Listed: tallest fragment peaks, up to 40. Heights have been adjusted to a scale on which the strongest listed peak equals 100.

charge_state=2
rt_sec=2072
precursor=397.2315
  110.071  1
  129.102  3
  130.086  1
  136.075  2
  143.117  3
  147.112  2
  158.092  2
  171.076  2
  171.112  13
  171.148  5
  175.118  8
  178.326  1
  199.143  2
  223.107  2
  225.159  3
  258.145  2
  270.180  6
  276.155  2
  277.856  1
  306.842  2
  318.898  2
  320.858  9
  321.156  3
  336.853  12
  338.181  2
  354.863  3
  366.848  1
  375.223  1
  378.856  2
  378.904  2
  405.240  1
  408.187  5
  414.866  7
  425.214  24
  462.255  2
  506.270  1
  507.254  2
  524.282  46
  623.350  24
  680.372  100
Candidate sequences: {"IGVVSYR": "99%"}
Modified residues: none
Chemical formula: C36H60N10O10
Theoretical neutral mass: 792.4494 Da
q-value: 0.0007
Precursor neutral mass: 792.448 Da
Order not fixed by the main ion series: none
Assigned peaks: y1 at 175.118, y2 at 338.181, y3 at 425.214, y4 at 524.282, y5 at 623.350, y6 at 680.372, b2 at 171.112, b3 at 270.180, y1-NH3 at 158.092, y2-NH3 at 321.156, y3-NH3 at 408.187, y4-H2O at 506.270, y4-NH3 at 507.254, a2 at 143.117, int. VV-CO at 171.148, int. VV at 199.143, imm. Y at 136.075

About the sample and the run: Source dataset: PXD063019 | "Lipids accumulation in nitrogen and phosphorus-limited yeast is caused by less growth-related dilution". Species in the dataset: Yarrowia lipolytica and Rhodotorula toruloides. The sample: strain: IFO0880; material: cells; method: label-free data-dependent acquisition, Orbitrap Fusion Lumos. Peptides were generated by digestion with trypsin. The method of fragmentation was HCD.